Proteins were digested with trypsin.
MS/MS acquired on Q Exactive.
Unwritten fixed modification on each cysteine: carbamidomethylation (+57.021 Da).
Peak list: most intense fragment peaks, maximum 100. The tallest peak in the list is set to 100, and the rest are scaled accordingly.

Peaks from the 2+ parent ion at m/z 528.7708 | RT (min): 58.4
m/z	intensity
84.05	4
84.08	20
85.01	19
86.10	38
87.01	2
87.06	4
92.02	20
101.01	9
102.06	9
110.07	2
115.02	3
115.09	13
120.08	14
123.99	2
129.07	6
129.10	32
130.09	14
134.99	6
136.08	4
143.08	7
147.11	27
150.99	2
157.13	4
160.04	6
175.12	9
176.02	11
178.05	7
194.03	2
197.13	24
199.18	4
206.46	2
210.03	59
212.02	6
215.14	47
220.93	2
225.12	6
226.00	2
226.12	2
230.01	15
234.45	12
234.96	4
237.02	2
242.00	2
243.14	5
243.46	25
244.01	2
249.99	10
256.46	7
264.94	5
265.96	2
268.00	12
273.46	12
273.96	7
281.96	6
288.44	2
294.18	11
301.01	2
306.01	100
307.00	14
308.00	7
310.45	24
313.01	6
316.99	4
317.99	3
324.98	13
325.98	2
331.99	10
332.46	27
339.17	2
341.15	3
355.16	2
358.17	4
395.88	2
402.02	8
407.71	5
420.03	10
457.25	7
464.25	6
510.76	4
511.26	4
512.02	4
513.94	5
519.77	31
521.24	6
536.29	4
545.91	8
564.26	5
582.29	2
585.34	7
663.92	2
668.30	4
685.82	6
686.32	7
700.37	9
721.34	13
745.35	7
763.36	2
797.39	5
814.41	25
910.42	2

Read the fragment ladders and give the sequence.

Neutral precursor mass: 1055.527 Da, from m/z 528.7708 at charge 2+.

y series | from C-terminus | start H2O + H+ (19.018):
y1 147.11: +128.09 = K
y2 294.18: +147.07 = F
y3 457.25: +163.07 = Y
y4 585.34: +128.09 = K
y5 700.37: +115.03 = D
y6 814.41: +114.04 = N
Intact peptide (MH+) less the final y ion: 242.12 = a gap consistent with E + L/I, or K + N

b-ion series, N-terminus onward, starting at 1.007 (a proton):
b2 243.14: +242.13 = a gap consistent with E + L/I, or K + N
b(n) 763.36: +520.22 = residues left unassigned
From the last b ion to the whole peptide (MH+, less water): 275.16 = a gap consistent with F + K

These steps get as far as [gap 242.13]NDKYFK, leaving the gaps open.

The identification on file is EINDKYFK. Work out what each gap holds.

242.13 Da is EI, whose residues add up to 242.127.
Peptide mass: 1055.529 Da (calculated).

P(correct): 0.99
Annotation: 147.11 -> y1 | 294.18 -> y2 | 457.25 -> y3 | 585.34 -> y4 | 700.37 -> y5 | 814.41 -> y6 | 407.71 -> y6²⁺ | 464.25 -> y7²⁺ | 243.14 -> b2 | 763.36 -> b6 | 129.10 -> y1-H2O | 130.09 -> y1-NH3 | 797.39 -> y6-NH3 | 225.12 -> b2-H2O | 339.17 -> b3-H2O | 582.29 -> b5-H2O | 745.35 -> b6-H2O | 102.06 -> a1 | 215.14 -> a2 | 519.77 -> precursor-H2O²⁺ | 358.17 -> internal-NDK | 521.24 -> internal-NDKY | 84.05 -> imm E-H2O | 84.08 -> imm K-NH3 | 86.10 -> imm L/I | 87.06 -> imm N | 120.08 -> imm F | 136.08 -> imm Y